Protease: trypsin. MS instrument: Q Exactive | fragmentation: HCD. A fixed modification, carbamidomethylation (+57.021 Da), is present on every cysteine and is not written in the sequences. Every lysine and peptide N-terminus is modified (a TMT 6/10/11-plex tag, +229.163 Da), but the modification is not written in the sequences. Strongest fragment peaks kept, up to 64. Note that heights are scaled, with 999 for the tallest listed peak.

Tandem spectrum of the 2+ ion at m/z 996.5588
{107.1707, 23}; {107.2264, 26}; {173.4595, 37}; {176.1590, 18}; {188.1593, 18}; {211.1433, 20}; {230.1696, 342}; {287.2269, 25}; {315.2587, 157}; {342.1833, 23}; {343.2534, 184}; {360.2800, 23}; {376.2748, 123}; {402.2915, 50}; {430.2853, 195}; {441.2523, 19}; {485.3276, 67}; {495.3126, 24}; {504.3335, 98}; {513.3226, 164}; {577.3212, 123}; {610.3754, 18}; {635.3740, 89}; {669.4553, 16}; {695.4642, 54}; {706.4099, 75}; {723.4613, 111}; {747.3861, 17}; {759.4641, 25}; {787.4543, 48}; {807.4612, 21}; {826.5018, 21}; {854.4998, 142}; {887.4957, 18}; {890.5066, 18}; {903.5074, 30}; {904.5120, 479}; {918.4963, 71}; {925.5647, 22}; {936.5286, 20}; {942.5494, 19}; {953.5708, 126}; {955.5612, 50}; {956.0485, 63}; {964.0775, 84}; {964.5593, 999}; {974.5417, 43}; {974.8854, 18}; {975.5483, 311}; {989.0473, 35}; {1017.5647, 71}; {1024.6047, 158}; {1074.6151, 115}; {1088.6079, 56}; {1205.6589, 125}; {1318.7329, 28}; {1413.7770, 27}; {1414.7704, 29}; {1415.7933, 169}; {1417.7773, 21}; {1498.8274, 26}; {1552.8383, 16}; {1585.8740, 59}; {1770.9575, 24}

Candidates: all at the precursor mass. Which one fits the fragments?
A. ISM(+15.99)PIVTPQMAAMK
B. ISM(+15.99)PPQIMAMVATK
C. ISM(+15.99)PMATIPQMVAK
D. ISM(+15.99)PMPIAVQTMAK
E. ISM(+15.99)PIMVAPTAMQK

E, ISM(+15.99)PIMVAPTAMQK. Match counts for b and y ions: 9 for A, 6 for B, 6 for C, 8 for D and 18 for E.

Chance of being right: 0.99
Fragment matches: 964.5593 (precursor-CH4SO²⁺), 904.5120 (y6), 230.1696 (tag ion), 975.5483 (y7), 430.2853 (b2), 343.2534 (b1), 1415.7933 (y11), 513.3226 (b3-CH4SO), 1024.6047 (b8-CH4SO), 315.2587 (a1), 854.4998 (b6-CH4SO), 953.5708 (b7-CH4SO), 1205.6589 (y9), 376.2748 (y1), 577.3212 (b3), 1074.6151 (y8), 723.4613 (b5-CH4SO), 504.3335 (y2), 635.3740 (y3), 706.4099 (y4), 1017.5647 (b7), 918.4963 (b6), 1088.6079 (b8), 402.2915 (a2), 787.4543 (b5), 1318.7329 (y10), 1498.8274 (y12-CH4SO), 759.4641 (a5), 342.1833 (internal-PIM), 807.4612 (y5), 211.1433 (internal-PI), 441.2523 (internal-PIMV), 610.3754 (b4-CH4SO), 890.5066 (a6), 1552.8383 (b13-CH4SO)